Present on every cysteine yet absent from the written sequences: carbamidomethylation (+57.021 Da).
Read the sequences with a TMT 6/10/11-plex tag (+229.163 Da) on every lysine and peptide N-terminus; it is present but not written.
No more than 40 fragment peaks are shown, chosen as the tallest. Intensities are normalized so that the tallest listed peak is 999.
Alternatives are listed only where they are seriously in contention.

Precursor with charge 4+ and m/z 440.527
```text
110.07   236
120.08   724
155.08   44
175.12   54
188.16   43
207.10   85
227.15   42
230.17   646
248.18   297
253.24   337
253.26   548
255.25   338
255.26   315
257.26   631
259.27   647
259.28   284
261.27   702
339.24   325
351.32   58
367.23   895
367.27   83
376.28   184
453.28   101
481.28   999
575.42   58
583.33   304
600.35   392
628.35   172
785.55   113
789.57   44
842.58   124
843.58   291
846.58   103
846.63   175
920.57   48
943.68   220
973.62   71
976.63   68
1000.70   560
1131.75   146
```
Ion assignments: 376.28 (y(1)) | 367.27 (y(2)^2) | 846.63 (y(3)) | 943.68 (y(4)) | 1000.70 (y(5)) | 1131.75 (y(6)) | 367.23 (b(1)) | 481.28 (b(2)) | 628.35 (b(3)) | 339.24 (a(1)) | 453.28 (a(2)) | 600.35 (a(3)) | 155.08 (internal GP) | 110.07 (H immonium) | 120.08 (F immonium) | 230.17 (cleaved tag)
Matches:
1) HNFMGPLKK [90%]
Calculated mass: 1758.0583 Da
Bond coverage: 8 of 8
Protein's organism: Mytilus galloprovincialis
Precursor neutral mass: 1758.079 Da
Residues the ladder does not order: none

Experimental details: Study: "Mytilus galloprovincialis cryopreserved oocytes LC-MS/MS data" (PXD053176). The sample analysed here came from Mytilus galloprovincialis. The sample was digested using trypsin. MS instrument: LTQ Orbitrap Elite.